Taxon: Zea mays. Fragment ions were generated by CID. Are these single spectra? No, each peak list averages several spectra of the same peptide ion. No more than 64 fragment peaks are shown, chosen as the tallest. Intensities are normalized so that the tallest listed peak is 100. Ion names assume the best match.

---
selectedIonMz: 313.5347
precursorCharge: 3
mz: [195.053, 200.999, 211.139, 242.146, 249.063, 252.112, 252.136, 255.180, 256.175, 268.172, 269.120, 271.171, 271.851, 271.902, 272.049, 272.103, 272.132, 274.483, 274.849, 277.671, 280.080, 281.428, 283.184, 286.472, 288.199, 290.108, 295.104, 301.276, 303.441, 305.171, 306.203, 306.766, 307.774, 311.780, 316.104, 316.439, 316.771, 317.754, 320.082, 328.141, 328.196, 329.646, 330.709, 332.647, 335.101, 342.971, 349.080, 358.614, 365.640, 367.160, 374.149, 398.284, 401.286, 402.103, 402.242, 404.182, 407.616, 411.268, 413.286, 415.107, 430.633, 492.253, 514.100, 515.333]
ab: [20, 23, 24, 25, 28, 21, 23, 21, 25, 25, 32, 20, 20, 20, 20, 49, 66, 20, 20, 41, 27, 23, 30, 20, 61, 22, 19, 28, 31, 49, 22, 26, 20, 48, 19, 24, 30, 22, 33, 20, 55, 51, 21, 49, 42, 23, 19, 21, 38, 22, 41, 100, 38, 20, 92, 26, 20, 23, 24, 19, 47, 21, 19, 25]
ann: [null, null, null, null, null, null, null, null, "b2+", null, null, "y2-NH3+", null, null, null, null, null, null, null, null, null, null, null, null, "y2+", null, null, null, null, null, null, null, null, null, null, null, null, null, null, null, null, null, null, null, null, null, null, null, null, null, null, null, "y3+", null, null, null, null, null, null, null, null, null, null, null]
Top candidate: RVGGAPLLR (0.90)
PTMs: none | Theoretical neutral mass: 937.5821 Da | Cleavages seen: 3 of 8 | Order not shown by the fragments: R1-V2, G3-P6, L8-R9